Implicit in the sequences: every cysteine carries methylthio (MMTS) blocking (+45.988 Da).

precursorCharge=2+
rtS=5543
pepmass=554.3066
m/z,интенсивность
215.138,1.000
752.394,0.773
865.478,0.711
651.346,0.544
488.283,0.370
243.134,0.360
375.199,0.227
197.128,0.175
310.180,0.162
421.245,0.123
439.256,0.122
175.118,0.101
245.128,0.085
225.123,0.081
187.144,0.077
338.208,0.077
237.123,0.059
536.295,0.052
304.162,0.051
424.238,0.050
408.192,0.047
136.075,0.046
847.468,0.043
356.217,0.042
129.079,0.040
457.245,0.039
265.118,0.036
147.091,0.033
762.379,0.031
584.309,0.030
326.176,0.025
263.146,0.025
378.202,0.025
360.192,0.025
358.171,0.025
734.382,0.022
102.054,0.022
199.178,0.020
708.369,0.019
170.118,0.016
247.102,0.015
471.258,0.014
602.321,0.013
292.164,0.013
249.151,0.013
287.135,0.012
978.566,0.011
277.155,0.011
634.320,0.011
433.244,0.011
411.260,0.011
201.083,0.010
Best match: EILTYLAER
Posterior probability: 0.99
PTMs: none | Elemental formula: C50H82N12O16 | Calculated mass: 1106.5972 Da | Explained intensity: 83% | Bonds covered: 8 of 8 | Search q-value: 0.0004 | Source protein: ACT domain-containing protein (HPBE_LOCUS25698, A0A183GSM9) | Order taken from the database: none
Peak identities:
ion	m/z
a1	102.054
imm Y	136.075
y1	175.118
a2	215.138
b2-H2O	225.123
internal TY-CO	237.123
b2	243.134
internal TY	265.118
internal YL	277.155
y2-NH3	287.135
y2	304.162
y5 2+	326.176
b3-H2O	338.208
b3	356.217
y3-NH3	358.171
internal LTY-H2O	360.192
y3	375.199
internal LTY	378.202
y7-H2O 2+	424.238
y7 2+	433.244
b4-H2O	439.256
y4-NH3	471.258
y4	488.283
b5-H2O	602.321
y5-NH3	634.320
y5	651.346
y6-H2O	734.382
y6	752.394
y7-H2O	847.468
y7	865.478
y8	978.566

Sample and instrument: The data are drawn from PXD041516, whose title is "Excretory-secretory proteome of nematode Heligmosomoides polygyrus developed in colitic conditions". Species of origin: Heligmosomoides polygyrus bakeri. Sample conditions: material: excretory-secretory products; time: L4 stage (6 days post infection). For digestion, trypsin was used. Spectrometer: LTQ Orbitrap Elite.